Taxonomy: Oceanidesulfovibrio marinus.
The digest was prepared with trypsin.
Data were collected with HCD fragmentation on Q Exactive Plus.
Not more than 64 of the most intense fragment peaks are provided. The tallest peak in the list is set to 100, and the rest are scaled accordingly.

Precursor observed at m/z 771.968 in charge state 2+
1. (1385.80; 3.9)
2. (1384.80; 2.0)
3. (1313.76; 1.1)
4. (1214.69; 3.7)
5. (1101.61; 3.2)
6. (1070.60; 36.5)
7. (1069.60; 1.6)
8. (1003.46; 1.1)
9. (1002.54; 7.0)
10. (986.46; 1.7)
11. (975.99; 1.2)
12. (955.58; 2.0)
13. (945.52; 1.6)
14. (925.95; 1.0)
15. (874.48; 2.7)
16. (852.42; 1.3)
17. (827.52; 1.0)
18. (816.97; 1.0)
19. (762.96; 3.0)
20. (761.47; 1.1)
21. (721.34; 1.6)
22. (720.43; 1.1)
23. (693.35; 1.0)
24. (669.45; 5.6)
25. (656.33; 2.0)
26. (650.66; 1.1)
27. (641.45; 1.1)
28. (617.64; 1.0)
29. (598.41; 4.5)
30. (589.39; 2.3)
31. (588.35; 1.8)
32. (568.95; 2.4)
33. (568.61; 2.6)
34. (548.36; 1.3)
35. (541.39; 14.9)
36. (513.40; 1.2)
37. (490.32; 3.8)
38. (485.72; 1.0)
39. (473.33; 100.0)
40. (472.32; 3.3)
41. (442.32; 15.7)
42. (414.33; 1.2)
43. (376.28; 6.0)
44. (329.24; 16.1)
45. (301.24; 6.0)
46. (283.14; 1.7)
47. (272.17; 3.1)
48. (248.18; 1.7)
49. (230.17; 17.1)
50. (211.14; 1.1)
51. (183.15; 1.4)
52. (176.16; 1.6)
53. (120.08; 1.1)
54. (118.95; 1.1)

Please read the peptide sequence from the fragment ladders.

Precursor: m/z 771.968; charge: 2+; neutral mass: 1541.921 Da.

Starting from water plus a proton (19.018), the y series reads from the C-terminus:
y1 376.28: +357.26 = K(+229.16)
y2 473.33: +97.05 = P
y3 588.35: +115.02 = D
y(n) 874.48: +286.13 = residues not identified by this step
y(n) 945.52: +71.04 = A
y(n) 1002.54: +57.02 = G
y(n) 1101.61: +99.07 = V
y(n) 1214.69: +113.08 = L/I
Final y -> MH+: 328.24 = V with the terminal +229.16

b series, reading in from the N-terminus, initial value a proton (1.007):
b1 329.24: +328.23 = V with the terminal +229.16
b2 442.32: +113.08 = L/I
b3 541.39: +99.07 = V
b4 598.41: +57.02 = G
b5 669.45: +71.04 = A
b7 827.52: +158.07 = a mass that would fit A + S, or G + T
b8 955.58: +128.06 = Q
b9 1070.60: +115.02 = D
Last b ion to whole peptide (MH+, less water): 454.32 = a mass that would fit K(+229.16) + P

That gives [TMT6plex]-VLVGA[gap 158.07]QDPK[TMT6plex]; these steps do not settle the rest. Each L may be isoleucine.

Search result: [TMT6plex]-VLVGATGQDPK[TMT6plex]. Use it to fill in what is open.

158.07 Da is TG, whose residues add up to 158.069.
Peptide mass: 1541.918 Da (calculated).

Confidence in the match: firm, 99%
Ions assigned:
whole tag	230.17
a1	301.24
b1	329.24
y1	376.28
a2	414.33
b2	442.32
y2	473.33
a3	513.40
b3	541.39
y3	588.35
b4	598.41
a5	641.45
b5	669.45
p-H2O 2+	762.96
b7	827.52
y6	874.48
y7	945.52
b8	955.58
y8	1002.54
b9	1070.60
y9	1101.61
y10	1214.69